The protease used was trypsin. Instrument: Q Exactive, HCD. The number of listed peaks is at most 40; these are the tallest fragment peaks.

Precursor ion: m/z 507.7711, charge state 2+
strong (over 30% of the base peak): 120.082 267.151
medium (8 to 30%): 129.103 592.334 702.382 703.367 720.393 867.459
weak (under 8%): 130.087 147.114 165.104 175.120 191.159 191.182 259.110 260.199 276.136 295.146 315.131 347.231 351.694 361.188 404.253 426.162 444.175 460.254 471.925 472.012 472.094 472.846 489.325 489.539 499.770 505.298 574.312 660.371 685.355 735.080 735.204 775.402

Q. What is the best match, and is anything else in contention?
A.
* FFQSTGSLK, secure

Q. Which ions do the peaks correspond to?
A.
- y1, 147.114
- y2, 260.199
- y3, 347.231
- y4, 404.253
- y5, 505.298
- y6, 592.334
- y7, 720.393
- y8, 867.459
- b2, 295.146
- y1-H2O, 129.103
- y1-NH3, 130.087
- y7-H2O, 702.382
- y7-NH3, 703.367
- y7-H2O++, 351.694
- a2, 267.151
- int(FQ), 276.136
- imm. F, 120.082

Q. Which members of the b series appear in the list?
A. b2.